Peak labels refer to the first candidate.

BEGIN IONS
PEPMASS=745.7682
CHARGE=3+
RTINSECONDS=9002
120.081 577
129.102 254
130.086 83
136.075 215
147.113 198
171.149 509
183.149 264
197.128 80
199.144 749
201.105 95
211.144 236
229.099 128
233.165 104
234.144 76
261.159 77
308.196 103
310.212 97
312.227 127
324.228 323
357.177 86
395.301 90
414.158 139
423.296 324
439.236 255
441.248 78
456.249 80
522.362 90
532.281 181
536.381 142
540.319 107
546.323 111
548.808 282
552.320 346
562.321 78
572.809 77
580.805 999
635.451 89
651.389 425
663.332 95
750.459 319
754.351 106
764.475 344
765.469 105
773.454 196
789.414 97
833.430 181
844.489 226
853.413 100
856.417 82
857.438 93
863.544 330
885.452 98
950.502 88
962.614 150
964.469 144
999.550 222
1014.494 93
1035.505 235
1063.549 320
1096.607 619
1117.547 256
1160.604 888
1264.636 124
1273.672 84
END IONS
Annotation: 147.113 (y1 +K), 754.351 (y6), 853.413 (y7 +V), 1063.549 (y9 +PI), 532.281 (y9++), 1160.604 (y10 +P), 580.805 (y10++), 1273.672 (y11 +L), 199.144 (b2 +VV), 312.227 (b3 +L), 540.319 (b5 +PM), 750.459 (b7 +PI), 863.544 (b8 +L), 962.614 (b9 +V), 129.102 (y1-H2O), 130.086 (y1-NH3), 789.414 (y7-CH4SO), 999.550 (y9-CH4SO), 1096.607 (y10-CH4SO), 548.808 (y10-CH4SO++), 171.149 (a2), 308.196 (LPP internal), 310.212 (VLP internal), 324.228 (PIL internal), 423.296 (PILV internal), 439.236 (LPMP internal), 536.381 (PILVL internal), 552.320 (PMPIL internal), 651.389 (PMPILV internal)
Proposed peptide: VVLPMPILVLPPIVMSM[Oxidation]LEK [50%]; else VVLPMPILVLPPIVM[Oxidation]SMLEK [45%]
Source protein: Sideroflexin-5 (Sfxn5, Q925N0)

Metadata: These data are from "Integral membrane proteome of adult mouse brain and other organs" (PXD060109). Sample source (organism): Mus musculus. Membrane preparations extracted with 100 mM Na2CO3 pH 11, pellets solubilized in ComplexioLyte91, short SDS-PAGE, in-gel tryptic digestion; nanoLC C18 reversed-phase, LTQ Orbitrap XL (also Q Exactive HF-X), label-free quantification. Sample details: genotype: wild type; material: forebrain; extract: integral membrane fraction (carbonate-extracted); time: adult. The proteins underwent trypsin digestion.